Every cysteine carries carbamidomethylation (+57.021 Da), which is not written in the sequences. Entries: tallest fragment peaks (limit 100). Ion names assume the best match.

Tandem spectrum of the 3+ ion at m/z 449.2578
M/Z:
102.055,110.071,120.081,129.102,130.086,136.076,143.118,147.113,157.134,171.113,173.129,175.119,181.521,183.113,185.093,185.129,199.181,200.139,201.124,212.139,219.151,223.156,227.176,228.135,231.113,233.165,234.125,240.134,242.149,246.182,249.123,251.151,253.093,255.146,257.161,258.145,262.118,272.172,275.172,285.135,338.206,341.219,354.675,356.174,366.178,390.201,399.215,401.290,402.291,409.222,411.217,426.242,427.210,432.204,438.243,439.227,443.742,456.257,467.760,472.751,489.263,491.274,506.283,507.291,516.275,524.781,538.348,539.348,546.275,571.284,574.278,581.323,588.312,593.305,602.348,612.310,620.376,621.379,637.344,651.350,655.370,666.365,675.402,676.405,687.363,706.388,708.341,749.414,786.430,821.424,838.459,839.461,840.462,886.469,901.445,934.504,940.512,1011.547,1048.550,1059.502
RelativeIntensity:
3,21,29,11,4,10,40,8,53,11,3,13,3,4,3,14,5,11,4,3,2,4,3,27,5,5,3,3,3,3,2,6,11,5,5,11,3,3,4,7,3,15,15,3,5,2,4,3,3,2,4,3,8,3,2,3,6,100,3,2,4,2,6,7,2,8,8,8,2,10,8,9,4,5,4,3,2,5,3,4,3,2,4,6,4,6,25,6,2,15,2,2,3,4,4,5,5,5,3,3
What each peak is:
y4: 456.257
a2: 157.134
int. IN: 228.135
y6: 708.341
H immonium: 110.071
y7: 821.424
int. LIN: 341.219
y6++: 354.675
b2: 185.129
y1: 175.119
int. HD: 253.093
int. IN-CO: 200.139
y5: 571.284
y10++: 581.323
y9++: 524.781
int. LH: 251.151
y2-NH3: 255.146
int. LI-CO: 199.181
y8: 934.504
int. LHD: 366.178
y7++: 411.217
int. LH-CO: 223.156
y2: 272.172
int. PS: 185.093
y9: 1048.550
int. LI: 227.176
y8++: 467.760
y4-NH3: 439.227
y4-H2O: 438.243
Proposed sequence: ALINLLHDPSPR (prob. 99%)
PTMs: none; Precursor mass error: +0.1 ppm; Measured neutral mass: 1344.752 Da; Residues the ladder does not order: A1-L2, P9-S10

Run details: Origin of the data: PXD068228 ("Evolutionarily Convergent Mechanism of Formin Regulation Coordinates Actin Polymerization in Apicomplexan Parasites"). Sample source (organism): Toxoplasma gondii ME49. Experimental condition: strain: ME49; extract: in-gel tryptic digest. The digestion used trypsin. Source instrument: Orbitrap Eclipse.